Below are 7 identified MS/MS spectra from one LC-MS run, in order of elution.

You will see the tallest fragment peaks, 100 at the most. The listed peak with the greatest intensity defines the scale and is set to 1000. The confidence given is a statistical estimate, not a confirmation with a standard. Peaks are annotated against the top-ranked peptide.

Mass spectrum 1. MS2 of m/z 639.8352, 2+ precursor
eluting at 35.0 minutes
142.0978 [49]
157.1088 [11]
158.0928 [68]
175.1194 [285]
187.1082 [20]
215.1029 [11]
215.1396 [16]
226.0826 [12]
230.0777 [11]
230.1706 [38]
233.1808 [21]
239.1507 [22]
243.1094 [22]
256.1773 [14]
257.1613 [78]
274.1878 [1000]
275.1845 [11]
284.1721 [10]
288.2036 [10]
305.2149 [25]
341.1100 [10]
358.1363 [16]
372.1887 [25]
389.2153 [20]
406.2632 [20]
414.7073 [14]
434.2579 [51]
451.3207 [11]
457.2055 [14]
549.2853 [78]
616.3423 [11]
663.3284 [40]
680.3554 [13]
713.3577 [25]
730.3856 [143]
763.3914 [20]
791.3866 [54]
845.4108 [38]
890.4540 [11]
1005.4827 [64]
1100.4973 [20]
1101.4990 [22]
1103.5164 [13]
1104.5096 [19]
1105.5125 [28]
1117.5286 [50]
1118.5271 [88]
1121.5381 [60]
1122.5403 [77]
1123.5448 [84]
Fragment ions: y1 +R (175.12), y2 +V (274.19), y3 +D (389.22), y5 +QV (616.34), y6 +N (730.39), y7 +D (845.41), b1 +[+304.2071]-E (434.26), b2 +D (549.29), b3 +N (663.33), b4 +Q (791.39), b5 +V (890.45), b6 +D (1005.48), y1-H2O (157.11), y1-NH3 (158.09), y2-H2O (256.18), y2-NH3 (257.16), y3-NH3 (372.19), y6-NH3 (713.36), a1 (406.26), a4 (763.39), VD-CO internal (187.11), VD internal (215.10), DN internal (230.08), NQ internal (243.11), DNQ internal (358.14), DNQV internal (457.21), intact tag (305.21)
Proposed peptides:
1) [+304.2071]-EDNQVDVR: 99%
Elemental formula: C46[13C]7H88N14[15N]2O20; Theoretical neutral mass: 1277.6536 Da; Precursor mass error: +1.7 ppm; Explained intensity: 76%; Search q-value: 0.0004; Residues the ladder does not order: none

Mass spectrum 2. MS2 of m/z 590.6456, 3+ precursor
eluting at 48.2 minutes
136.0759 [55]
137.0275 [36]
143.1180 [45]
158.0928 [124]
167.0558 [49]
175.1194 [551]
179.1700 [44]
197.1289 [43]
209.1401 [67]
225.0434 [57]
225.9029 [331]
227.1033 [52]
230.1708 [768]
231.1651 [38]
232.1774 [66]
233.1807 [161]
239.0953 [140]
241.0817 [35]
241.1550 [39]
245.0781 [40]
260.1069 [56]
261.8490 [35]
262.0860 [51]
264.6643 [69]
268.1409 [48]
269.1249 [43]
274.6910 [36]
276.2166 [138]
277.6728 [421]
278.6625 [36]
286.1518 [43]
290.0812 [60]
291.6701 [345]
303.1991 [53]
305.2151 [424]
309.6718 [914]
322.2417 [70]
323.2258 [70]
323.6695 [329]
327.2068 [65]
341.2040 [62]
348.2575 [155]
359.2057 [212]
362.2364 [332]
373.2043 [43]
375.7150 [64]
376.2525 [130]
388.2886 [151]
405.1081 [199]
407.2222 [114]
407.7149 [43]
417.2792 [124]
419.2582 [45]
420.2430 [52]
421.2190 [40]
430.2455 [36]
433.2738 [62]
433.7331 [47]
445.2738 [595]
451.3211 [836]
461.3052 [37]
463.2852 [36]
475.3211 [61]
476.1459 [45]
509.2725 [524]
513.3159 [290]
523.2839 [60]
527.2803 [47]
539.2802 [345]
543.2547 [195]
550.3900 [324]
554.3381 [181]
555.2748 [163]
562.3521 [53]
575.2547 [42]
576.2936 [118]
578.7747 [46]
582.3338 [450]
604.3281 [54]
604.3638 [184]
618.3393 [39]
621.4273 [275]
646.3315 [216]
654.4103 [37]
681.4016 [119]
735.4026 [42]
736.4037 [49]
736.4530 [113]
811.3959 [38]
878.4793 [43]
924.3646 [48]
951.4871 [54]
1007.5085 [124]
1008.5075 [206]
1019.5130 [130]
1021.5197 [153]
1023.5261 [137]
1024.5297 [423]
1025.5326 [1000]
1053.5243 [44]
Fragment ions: y1 +K[+304.2071] (451.32), y2 +V (550.39), y3 +A (621.43), y4 +D (736.45), y6 +C[+57.0215]E (1025.53), b1 +[+304.2071]-G (362.24), b2 +M[+15.9949] (509.27), b3 +H (646.33), b3 2+ (323.67), b4 2+ +V (373.20), b7 2+ +C[+57.0215]ED (575.25), y6-H2O (1007.51), y6-NH3 (1008.51), b2-CH4SO (445.27), b3-CH4SO (582.33), b4-CH4SO (681.40), a3 (618.34), C[+57.0215]ED internal (405.11), C[+57.0215]EDA internal (476.15), intact tag (305.22)
Proposed peptides:
1) [+304.2071]-GM[+15.9949]HVC[+57.0215]EDAVK[+304.2071]: 99%
Elemental formula: C62[13C]14H126N16[15N]4O23S2; Theoretical neutral mass: 1768.9097 Da; Precursor mass error: +3.0 ppm; Explained intensity: 39%; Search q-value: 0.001; Residues the ladder does not order: C5-E6

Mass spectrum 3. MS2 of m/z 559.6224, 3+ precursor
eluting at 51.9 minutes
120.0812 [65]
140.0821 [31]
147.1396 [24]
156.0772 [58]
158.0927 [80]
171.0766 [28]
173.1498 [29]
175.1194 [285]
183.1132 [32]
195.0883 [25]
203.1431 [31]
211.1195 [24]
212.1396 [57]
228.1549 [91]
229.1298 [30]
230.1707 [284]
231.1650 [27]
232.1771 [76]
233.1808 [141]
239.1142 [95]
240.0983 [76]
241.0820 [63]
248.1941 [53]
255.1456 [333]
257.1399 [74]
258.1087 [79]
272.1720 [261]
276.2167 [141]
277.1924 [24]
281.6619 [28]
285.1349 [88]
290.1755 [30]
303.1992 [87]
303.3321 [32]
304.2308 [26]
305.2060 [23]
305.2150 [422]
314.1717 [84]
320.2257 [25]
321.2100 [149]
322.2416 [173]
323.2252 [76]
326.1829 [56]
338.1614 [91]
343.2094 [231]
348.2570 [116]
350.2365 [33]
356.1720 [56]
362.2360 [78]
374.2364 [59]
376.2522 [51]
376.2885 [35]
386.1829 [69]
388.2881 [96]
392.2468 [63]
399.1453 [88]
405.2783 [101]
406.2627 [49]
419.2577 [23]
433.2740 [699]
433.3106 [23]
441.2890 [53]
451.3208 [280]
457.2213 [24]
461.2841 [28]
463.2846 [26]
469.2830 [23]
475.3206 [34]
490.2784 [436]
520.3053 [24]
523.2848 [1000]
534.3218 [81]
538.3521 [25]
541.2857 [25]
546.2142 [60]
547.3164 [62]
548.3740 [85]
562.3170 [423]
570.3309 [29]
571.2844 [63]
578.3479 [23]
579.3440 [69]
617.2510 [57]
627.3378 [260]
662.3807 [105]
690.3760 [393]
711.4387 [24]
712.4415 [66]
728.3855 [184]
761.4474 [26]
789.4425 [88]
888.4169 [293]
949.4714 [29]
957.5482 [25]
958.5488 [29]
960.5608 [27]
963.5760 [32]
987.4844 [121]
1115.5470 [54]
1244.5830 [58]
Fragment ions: y1 +R (175.12), y2 +P (272.17), y3 +A (343.21), y4 +F (490.28), y5 +H (627.34), y5 2+ (314.17), y6 +T (728.39), y7 +C[+57.0215] (888.42), y8 +V (987.48), y9 +Q (1115.55), y10 +E (1244.58), b1 +[+304.2071]-Q (433.27), b2 +E (562.32), b3 +Q (690.38), b4 +V (789.44), b5 +C[+57.0215] (949.47), y1-NH3 (158.09), y2-NH3 (255.15), y3-NH3 (326.18), a1 (405.28), a2 (534.32), a3 (662.38), a4 (761.45), TH-CO internal (211.12), TH internal (239.11), EQ-H2O internal (240.10), HF-CO internal (257.14), EQ internal (258.11), HF internal (285.13), HFA internal (356.17), THF internal (386.18), C[+57.0215]TH internal (399.15), THFA internal (457.22), C[+57.0215]THF internal (546.21), Imm-F (120.08), intact tag (305.22)
Proposed peptides:
1) [+304.2071]-QEQVC[+57.0215]THFAPR: 99%
Elemental formula: C66[13C]7H114N20[15N]2O21S; Theoretical neutral mass: 1675.8425 Da; Precursor mass error: +1.7 ppm; Explained intensity: 56%; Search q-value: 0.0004; Residues the ladder does not order: none

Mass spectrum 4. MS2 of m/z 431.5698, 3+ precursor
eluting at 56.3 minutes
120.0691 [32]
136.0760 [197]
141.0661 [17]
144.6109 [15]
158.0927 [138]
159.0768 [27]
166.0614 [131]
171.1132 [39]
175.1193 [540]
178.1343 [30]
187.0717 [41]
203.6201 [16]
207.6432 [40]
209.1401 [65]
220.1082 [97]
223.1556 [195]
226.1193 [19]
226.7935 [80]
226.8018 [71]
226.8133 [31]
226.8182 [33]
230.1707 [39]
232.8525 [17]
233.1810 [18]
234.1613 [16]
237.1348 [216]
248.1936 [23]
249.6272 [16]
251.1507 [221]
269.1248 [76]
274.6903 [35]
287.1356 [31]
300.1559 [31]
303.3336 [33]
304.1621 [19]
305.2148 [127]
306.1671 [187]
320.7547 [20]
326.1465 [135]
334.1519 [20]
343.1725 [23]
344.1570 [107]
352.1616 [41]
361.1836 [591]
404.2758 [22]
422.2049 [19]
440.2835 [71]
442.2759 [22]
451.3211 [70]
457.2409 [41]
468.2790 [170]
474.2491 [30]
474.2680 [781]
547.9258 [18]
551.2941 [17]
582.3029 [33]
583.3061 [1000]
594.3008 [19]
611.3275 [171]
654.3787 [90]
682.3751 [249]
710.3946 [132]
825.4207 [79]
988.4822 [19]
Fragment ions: y1 +R (175.12), y2 +E (304.16), y3 +G (361.18), y4 +L (474.27), y5 +H (611.33), y5 2+ (306.17), y6 +V (710.39), y7 +D (825.42), b1 +[+304.2071]-Y (468.28), b2 +D (583.31), b3 +V (682.38), y1-NH3 (158.09), y2-NH3 (287.14), y3-H2O (343.17), y3-NH3 (344.16), y4-NH3 (457.24), y5-NH3 (594.30), a1 (440.28), a3 (654.38), GE-CO internal (159.08), LG internal (171.11), GE internal (187.07), VH-CO internal (209.14), HL-CO internal (223.16), VH internal (237.13), HL internal (251.15), LGE internal (300.16), DVH internal (352.16), Imm-Y (136.08), intact tag (305.21)
Proposed peptides:
1) [+304.2071]-YDVHLGER: 99%
Elemental formula: C51[13C]7H90N14[15N]2O17; Theoretical neutral mass: 1291.6845 Da; Precursor mass error: +2.3 ppm; Explained intensity: 81%; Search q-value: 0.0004; Residues the ladder does not order: none

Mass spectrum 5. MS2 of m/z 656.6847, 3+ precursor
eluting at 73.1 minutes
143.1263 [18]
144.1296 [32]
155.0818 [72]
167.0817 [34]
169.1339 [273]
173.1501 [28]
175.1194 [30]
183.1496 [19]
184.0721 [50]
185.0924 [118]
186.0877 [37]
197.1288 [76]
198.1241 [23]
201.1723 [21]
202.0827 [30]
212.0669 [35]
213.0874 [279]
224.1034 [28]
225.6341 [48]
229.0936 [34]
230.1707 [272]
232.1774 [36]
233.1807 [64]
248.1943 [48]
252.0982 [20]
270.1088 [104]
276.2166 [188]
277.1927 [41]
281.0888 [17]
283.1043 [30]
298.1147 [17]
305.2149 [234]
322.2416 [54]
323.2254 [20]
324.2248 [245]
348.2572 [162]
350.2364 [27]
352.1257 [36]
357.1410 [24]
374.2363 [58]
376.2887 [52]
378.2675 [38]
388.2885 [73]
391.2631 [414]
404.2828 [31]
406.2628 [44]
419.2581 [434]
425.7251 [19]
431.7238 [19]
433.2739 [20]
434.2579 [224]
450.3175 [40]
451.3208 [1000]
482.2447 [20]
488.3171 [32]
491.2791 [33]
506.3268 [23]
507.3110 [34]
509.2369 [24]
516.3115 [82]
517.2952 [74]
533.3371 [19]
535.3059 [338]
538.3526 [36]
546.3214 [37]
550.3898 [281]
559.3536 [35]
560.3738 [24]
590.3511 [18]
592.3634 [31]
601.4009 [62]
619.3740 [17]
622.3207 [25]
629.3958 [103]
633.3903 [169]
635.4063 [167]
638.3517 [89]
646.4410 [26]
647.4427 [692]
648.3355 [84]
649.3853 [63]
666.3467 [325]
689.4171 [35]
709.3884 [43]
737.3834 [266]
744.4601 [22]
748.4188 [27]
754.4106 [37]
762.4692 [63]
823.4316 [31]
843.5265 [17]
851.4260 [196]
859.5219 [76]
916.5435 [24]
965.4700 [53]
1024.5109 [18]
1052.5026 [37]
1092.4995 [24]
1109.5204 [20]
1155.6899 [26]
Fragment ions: y1 +K[+304.2071] (451.32), y2 +V (550.39), y3 +P (647.44), y3 2+ (324.22), y4 +D (762.47), y5 +P (859.52), y6 +G (916.54), b1 +[+304.2071]-E (434.26), b2 +T (535.31), b3 +M (666.35), b4 +A (737.38), b5 +N (851.43), b6 +N (965.47), b7 +S (1052.50), b8 +G (1109.52), y4-H2O (744.46), b2-H2O (517.30), b3-H2O (648.34), b8-NH3 (1092.50), a1 (406.26), a2 (507.31), a3 (638.35), a4 (709.39), a5 (823.43), a7 (1024.51), GP internal (155.08), PV-CO internal (169.13), NS-H2O internal (184.07), PD-CO internal (185.09), AN internal (186.09), PV internal (197.13), NS internal (202.08), PD internal (213.09), NN internal (229.09), GPD internal (270.11), SGPD internal (357.14), intact tag (305.21)
Proposed peptides:
1) [+304.2071]-ETMANNSGPDPVK[+304.2071]: 99%
Elemental formula: C71[13C]14H140N18[15N]4O28S; Theoretical neutral mass: 1967.0279 Da; Precursor mass error: +2.2 ppm; Explained intensity: 60%; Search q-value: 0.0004; Residues the ladder does not order: none

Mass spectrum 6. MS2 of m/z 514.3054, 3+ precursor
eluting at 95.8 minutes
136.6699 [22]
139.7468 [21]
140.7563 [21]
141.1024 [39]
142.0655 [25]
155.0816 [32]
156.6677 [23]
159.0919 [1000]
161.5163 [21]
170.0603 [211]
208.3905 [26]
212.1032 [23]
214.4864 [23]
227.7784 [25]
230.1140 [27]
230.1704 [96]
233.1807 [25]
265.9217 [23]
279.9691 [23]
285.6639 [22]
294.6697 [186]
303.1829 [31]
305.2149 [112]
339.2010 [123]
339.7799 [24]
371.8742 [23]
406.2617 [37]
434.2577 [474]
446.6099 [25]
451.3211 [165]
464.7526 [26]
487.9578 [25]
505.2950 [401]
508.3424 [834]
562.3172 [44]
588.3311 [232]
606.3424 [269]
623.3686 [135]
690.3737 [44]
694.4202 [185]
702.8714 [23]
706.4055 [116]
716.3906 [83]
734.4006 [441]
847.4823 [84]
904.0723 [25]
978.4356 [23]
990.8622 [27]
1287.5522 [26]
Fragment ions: y1 +K[+304.2071] (451.32), y2 +G (508.34), y3 +W (694.42), b1 +[+304.2071]-E (434.26), b2 +A (505.30), b3 +T (606.34), b4 +Q (734.40), b5 +L (847.48), y3-NH3 2+ (339.20), b3-H2O (588.33), b4-H2O (716.39), a1 (406.26), a4 (706.41), TQ-H2O internal (212.10), TQ internal (230.11), Imm-W (159.09), intact tag (305.21)
Proposed peptides:
1) [+304.2071]-EATQLWGK[+304.2071]: 99%
Elemental formula: C58[13C]14H115N13[15N]4O19; Theoretical neutral mass: 1539.8906 Da; Precursor mass error: +2.4 ppm; Explained intensity: 77%; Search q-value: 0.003; Residues the ladder does not order: none

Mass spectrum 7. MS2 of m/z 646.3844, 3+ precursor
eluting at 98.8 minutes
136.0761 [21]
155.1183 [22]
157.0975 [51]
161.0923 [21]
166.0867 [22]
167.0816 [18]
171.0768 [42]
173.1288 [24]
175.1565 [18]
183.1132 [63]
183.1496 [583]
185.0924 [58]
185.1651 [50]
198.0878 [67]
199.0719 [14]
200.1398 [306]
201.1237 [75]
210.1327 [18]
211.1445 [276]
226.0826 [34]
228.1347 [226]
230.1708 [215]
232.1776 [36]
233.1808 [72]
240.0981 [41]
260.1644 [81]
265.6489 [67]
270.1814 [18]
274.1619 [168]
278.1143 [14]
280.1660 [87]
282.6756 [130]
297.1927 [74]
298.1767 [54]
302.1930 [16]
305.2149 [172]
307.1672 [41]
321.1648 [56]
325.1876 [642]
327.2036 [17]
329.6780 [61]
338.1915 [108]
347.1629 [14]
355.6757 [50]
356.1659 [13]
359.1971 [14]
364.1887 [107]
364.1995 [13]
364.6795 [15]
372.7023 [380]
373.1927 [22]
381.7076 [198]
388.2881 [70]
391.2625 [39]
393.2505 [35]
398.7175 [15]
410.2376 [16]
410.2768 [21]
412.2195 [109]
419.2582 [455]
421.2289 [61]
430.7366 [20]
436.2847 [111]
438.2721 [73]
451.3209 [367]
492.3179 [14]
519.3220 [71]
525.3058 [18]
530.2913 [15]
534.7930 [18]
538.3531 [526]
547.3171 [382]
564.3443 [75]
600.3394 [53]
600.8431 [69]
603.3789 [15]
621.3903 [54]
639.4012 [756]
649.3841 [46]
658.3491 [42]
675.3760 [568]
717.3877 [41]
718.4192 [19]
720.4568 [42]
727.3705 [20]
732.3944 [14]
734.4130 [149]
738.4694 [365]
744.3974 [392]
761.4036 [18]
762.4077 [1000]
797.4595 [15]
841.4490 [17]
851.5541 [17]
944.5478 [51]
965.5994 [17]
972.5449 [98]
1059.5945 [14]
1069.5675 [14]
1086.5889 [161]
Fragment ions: y1 +K[+304.2071] (451.32), y2 +S (538.35), y3 +T (639.40), y4 +V (738.47), y5 +I (851.55), y6 +N (965.60), b1 +[+304.2071]-N (419.26), b2 +Q (547.32), b3 +Q (675.38), b4 +S (762.41), b6 +PI (972.54), b7 +N (1086.59), y3-H2O (621.39), y4-H2O (720.46), b2-NH3 (530.29), b3-NH3 (658.35), b4-H2O (744.40), b5-H2O (841.45), b7-NH3 (1069.57), a1 (391.26), a2 (519.32), a4 (734.41), a6 (944.55), SP-CO internal (157.10), SP-H2O internal (167.08), VT-CO internal (173.13), VT-H2O internal (183.11), PI-CO internal (183.15), SP internal (185.09), IN-CO internal (200.14), VT internal (201.12), PI internal (211.14), IN internal (228.13), SPI-H2O internal (280.17), SPI internal (298.18), PIN internal (325.19), NIV internal (327.20), SPIN internal (412.22), PINI internal (438.27), intact tag (305.21)
Proposed peptides:
1) [+304.2071]-NQQSPINIVTSK[+304.2071]: 99%
Elemental formula: C72[13C]14H147N19[15N]4O26; Theoretical neutral mass: 1936.1239 Da; Precursor mass error: +3.9 ppm; Explained intensity: 73%; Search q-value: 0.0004; Residues the ladder does not order: P5-I6

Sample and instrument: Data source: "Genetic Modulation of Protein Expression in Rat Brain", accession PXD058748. Organism(s): Rattus norvegicus. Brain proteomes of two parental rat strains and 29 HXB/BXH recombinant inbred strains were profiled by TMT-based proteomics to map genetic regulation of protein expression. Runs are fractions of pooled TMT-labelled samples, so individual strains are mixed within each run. Sample details: material: whole brain. The peptides come from proteins digested with trypsin. Run on Orbitrap Fusion, fragmented with HCD.